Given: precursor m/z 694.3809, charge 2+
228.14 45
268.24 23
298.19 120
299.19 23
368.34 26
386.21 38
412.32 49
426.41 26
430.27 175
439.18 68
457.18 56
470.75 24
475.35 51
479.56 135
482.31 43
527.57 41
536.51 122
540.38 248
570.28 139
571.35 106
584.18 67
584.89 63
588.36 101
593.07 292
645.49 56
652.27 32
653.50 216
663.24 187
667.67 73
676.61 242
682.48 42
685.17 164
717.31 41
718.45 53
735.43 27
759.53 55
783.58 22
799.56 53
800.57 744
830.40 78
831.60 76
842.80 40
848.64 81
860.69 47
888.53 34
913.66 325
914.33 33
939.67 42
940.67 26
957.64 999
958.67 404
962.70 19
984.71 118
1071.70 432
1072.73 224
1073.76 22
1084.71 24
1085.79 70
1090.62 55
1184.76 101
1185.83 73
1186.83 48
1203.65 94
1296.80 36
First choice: SNTTAIFINQIR(+10.01)
Confidence in the match: 0.50
Runners-up: SNTTALFINQIR(+10.01) 0.50
These differ only by I and L, which have the same mass.
Precursor neutral mass: 1386.747 Da
Peak identities under the best match:
800.57 y6
913.66 y7
540.38 y4
653.50 y5
570.28 b6-H2O
298.19 y2
984.71 y8
588.36 b6
1203.65 b11
848.64 b8
1085.79 y9
1090.62 b10
718.45 b7-NH3
475.35 b5
386.21 b4-H2O
735.43 b7
426.41 y3
783.58 y6-NH3
962.70 b9

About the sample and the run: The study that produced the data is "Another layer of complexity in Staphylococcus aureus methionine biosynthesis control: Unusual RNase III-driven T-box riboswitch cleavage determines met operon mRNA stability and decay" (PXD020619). Species: Staphylococcus aureus subsp. aureus str. Newman. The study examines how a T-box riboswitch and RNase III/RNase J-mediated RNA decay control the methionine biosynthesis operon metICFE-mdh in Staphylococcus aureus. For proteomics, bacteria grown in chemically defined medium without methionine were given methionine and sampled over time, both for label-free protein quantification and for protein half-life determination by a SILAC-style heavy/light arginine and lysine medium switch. Sample details: strain: Newman; material: cells; medium: chemically defined medium without methionine; treatment: methionine addition after methionine deprivation; dose: 10 mM methionine. enzyme=trypsin. Fragment m/z values are accurate only to about 0.5.